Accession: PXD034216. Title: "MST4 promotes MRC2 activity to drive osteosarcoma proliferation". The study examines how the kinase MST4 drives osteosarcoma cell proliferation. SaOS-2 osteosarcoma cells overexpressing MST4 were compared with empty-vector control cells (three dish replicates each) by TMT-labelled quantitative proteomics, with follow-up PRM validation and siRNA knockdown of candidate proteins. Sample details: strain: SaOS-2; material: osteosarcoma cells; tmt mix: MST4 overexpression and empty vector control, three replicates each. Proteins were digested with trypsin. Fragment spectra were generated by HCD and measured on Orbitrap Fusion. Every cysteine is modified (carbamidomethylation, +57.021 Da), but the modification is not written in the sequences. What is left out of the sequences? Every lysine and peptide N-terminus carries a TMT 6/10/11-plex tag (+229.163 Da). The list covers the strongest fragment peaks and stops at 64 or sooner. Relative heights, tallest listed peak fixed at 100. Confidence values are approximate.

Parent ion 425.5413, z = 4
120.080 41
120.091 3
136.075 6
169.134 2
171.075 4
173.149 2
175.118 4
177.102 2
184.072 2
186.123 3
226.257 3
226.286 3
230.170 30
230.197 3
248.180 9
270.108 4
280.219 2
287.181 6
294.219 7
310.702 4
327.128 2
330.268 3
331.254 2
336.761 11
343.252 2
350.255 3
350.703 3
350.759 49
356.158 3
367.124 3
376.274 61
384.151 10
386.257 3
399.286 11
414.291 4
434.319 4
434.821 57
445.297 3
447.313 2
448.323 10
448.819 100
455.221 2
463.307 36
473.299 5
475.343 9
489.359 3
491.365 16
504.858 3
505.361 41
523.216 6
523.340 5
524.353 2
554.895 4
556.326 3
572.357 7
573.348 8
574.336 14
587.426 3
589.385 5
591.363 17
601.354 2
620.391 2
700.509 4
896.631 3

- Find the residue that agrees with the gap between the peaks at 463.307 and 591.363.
  Gap 128.056: glutamine (Q), residue mass 128.059.

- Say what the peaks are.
  376.274: y1 | 463.307: y2 | 591.363: y3 | 587.426: b1 | 294.219: b1++ | 700.509: b2 | 350.759: b2++ | 399.286: b3++ | 896.631: b4 | 448.819: b4++ | 505.361: b5++ | 554.895: b6++ | 445.297: y2-H2O | 574.336: y3-NH3 | 287.181: y3-H2O++ | 230.170: whole tag

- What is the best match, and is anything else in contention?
  KIPVLVQSK, firm, 99%